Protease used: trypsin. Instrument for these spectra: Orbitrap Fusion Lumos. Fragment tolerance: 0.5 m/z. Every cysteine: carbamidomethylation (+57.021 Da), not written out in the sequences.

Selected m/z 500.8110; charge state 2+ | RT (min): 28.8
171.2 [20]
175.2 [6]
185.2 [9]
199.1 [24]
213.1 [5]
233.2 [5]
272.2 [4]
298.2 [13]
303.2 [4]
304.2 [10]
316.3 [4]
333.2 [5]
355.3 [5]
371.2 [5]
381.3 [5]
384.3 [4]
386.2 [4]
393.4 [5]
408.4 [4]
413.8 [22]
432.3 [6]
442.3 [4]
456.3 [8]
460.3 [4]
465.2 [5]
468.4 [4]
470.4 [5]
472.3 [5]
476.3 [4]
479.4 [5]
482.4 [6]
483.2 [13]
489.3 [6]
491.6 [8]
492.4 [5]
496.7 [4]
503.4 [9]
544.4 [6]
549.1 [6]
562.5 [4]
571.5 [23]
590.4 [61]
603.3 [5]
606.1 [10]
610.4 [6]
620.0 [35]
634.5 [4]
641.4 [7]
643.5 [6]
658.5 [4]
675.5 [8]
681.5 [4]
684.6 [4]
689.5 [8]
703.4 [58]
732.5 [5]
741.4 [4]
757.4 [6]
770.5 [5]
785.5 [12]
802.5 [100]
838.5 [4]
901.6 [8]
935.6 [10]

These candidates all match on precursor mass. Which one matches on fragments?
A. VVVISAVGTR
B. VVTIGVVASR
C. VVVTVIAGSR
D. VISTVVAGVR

Choice A, VVVISAVGTR. Number of matched b and y ions: 10 for A, 8 for B, 7 for C and 3 for D.

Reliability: 0.99
Fragment matches: {"171.2": "a2", "175.2": "y1", "199.1": "b2", "298.2": "b3", "316.3": "y3-NH3", "333.2": "y3", "432.3": "y4", "491.6": "prec-H2O++", "503.4": "y5", "590.4": "y6", "703.4": "y7", "785.5": "y8-NH3", "802.5": "y8", "901.6": "y9"}